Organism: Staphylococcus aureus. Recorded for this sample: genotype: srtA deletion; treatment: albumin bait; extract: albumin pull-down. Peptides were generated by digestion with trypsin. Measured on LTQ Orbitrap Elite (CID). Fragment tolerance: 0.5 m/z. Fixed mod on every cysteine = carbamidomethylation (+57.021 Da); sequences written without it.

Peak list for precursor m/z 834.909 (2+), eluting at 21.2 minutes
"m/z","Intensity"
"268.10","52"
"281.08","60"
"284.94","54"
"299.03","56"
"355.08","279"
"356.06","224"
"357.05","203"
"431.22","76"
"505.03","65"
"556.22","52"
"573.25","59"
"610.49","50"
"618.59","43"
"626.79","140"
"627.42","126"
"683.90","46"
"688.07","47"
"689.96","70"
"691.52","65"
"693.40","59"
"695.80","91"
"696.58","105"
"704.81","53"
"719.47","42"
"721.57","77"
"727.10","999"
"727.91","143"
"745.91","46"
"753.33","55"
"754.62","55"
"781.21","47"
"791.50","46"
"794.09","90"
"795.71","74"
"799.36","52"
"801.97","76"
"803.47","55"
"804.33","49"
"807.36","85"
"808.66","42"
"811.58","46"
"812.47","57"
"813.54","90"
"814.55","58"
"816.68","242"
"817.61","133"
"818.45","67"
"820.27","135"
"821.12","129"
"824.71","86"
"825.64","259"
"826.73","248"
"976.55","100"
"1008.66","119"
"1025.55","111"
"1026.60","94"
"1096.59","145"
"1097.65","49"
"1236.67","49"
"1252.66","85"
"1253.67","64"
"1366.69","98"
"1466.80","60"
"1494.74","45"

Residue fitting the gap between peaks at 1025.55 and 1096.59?
The observed gap, 71.04, agrees with the residue mass of alanine (A), 71.04.

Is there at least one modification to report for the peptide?
Nope.

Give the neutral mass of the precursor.
With 1.00728 as the proton mass, (m/z − 1.00728) × 2 = 1667.803 Da.

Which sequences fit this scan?
1. SEAERAGQFYINQR (99%)

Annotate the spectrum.
m/z 556.22: b5-NH3
m/z 573.25: b5
m/z 626.79: y10 2+ or b11 2+
m/z 691.52: y11 2+
m/z 693.40: y5
m/z 727.10: y12 2+
m/z 791.50: y13 2+
m/z 811.58: b8-H2O
m/z 812.47: b8-NH3
m/z 976.55: b9
m/z 1008.66: y8-NH3
m/z 1025.55: y8
m/z 1096.59: y9
m/z 1097.65: y9 iso1
m/z 1252.66: y10 or b11
m/z 1366.69: b12
m/z 1466.80: a13
m/z 1494.74: b13

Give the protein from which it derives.
Small ribosomal subunit protein uS2 (rpsB, P66543), residues 82 to 95.

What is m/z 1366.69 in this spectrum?
The m/z 1366.69 peak is b12, meaning the first 12 residues (SEAERAGQFYIN), charge 1+.